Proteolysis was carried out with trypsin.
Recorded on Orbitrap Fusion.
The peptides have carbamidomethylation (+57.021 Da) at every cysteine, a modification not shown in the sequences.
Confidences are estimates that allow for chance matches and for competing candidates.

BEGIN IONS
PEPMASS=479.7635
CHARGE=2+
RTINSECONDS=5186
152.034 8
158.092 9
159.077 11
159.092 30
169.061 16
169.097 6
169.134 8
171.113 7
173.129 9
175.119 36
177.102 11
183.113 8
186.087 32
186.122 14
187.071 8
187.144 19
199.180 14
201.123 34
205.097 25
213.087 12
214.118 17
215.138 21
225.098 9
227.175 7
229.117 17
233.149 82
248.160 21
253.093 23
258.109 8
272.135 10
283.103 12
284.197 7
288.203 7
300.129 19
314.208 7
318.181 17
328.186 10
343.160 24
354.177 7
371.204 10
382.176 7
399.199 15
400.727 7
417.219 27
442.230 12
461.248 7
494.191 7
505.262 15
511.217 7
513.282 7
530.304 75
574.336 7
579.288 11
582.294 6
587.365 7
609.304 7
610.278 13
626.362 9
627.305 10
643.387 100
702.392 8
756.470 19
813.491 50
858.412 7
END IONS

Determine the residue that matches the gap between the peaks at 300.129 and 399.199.
Between the peaks lies a gap of 99.070, matching valine (V), for which the residue mass is 99.068.

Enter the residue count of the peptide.
9 residues long.

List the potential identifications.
{"GQNVEVVTL": "secure"}

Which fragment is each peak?
  158.092 a2
  169.061 b2-NH3
  186.087 b2
  215.138 y2-H2O
  233.149 y2
  272.135 a3
  283.103 b3-NH3
  300.129 b3
  314.208 y3-H2O
  328.186 internal-VEV
  343.160 internal-NVE
  371.204 a4
  399.199 b4
  442.230 internal-NVEV
  511.217 b5-NH3
  610.278 b6-NH3
  627.305 b6

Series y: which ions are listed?
y2.

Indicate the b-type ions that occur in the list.
b2, b3, b4 and b6.

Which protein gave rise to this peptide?
Ribonuclease D (rnd, Q5LRG1, Ruegeria pomeroyi), residues 377 to 385.

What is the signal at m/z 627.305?
The annotation at m/z 627.305 is b6, which stands for the first 6 residues (GQNVEV), charge 1+.